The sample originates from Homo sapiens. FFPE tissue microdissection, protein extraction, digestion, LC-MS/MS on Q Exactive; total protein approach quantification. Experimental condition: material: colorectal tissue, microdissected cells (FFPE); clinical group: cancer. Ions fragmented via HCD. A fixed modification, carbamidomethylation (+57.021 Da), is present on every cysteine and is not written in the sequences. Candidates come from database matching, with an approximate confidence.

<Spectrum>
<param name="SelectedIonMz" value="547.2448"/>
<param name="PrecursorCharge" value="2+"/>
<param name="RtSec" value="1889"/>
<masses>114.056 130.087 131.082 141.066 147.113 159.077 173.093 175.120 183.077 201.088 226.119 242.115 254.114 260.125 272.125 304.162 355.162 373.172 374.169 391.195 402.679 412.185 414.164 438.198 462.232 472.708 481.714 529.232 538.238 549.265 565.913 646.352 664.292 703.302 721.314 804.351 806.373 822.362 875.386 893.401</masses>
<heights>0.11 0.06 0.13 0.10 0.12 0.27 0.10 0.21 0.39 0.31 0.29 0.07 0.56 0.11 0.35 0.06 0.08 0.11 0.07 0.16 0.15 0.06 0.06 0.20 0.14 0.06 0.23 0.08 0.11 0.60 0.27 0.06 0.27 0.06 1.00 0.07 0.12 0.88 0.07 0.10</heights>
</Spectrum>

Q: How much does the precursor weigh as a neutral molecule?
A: The neutral mass is 1092.475 Da, from (m/z − 1.00728) × 2.

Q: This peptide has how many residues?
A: Peptide length = 11 residues.

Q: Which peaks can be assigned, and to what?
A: 175.120 -> y1 +R, 304.162 -> y2 +E, 391.195 -> y3 +S, 462.232 -> y4 +A, 549.265 -> y5 +S, 664.292 -> y6 +D, 721.314 -> y7 +G, 822.362 -> y8 +T, 893.401 -> y9 +A, 114.056 -> b1 +(+42.01)-A, 201.088 -> b2 +S, 272.125 -> b3 +A, 373.172 -> b4 +T, 374.169 -> y3-NH3, 804.351 -> y8-H2O, 402.679 -> y8-H2O 2+, 875.386 -> y9-H2O, 438.198 -> y9-H2O 2+, 481.714 -> y10-H2O 2+, 183.077 -> b2-H2O, 254.114 -> b3-H2O, 355.162 -> b4-H2O, 412.185 -> b5-H2O, 173.093 -> a2, 538.238 -> parent-H2O 2+, 131.082 -> int SA-CO, 141.066 -> int SA-H2O, 159.077 -> int SA, 242.115 -> int SAT-H2O, 260.125 -> int SAT

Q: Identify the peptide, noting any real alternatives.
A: (+42.01)-ASATGDSASER
Match confidence: confident

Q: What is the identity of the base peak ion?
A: The annotation at m/z 721.314 is y7, which stands for the last 7 residues (GDSASER), charge 1+.

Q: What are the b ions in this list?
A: b1, b2, b3 and b4.

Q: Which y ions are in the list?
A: y1, y2, y3, y4, y5, y6, y7, y8 and y9.

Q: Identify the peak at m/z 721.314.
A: You are looking at y7 at m/z 721.314, which corresponds to the last 7 residues (GDSASER), charge 1+.